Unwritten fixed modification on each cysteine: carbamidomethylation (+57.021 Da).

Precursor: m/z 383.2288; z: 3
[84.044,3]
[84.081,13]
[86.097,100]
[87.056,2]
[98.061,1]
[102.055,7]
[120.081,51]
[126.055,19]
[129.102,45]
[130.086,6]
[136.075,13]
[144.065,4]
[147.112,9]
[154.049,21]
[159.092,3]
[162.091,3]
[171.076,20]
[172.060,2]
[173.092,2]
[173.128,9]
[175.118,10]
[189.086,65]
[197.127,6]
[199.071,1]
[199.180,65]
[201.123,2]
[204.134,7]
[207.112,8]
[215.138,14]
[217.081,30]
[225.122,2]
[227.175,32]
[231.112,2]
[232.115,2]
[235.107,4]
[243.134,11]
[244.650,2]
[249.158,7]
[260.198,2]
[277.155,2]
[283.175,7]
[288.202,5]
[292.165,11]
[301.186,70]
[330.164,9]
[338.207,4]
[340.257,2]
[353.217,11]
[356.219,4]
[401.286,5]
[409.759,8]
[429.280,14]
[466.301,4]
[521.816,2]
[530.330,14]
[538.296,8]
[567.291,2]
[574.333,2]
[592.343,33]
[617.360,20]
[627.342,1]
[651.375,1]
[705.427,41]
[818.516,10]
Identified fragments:
y1 +K 147.112
y2 +G 204.134
y3 +P 301.186
y4 +K 429.280
y5 +Y 592.343
y6 +L 705.427
y6^2+ 353.217
y7 +L 818.516
y7^2+ 409.759
y8^2+ +L 466.301
b2 +SE 217.081
b3 +L 330.164
y1-H2O 129.102
y1-NH3 130.086
y3-H2O 283.175
y9-H2O^2+ 521.816
b2-H2O 199.071
a2 189.086
int LL-CO 199.180
int EL-CO 215.138
int EL-H2O 225.122
int LL 227.175
int EL 243.134
int LY-CO 249.158
int LY 277.155
int YK 292.165
int ELL-H2O 338.207
int LLL 340.257
int ELL 356.219
imm E-H2O 84.044
imm K-NH3 84.081
imm L/I 86.097
imm E 102.055
imm Y 136.075
Best hit: SELLLYKPGK (99%)
Molecular formula: C54H90N12O15 | Share of listed intensity explained: 74% | Cleavages seen: 8 of 9 | Organism: Nasonia vitripennis | Neutral mass: 1146.665 Da | Order not fixed by the main ion series: S1-E2

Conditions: Taxon: Nasonia vitripennis. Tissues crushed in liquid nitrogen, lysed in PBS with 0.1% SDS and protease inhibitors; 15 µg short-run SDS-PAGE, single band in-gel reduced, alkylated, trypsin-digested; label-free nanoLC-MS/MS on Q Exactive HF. Protein cleavage by trypsin. The data come from Q Exactive HF.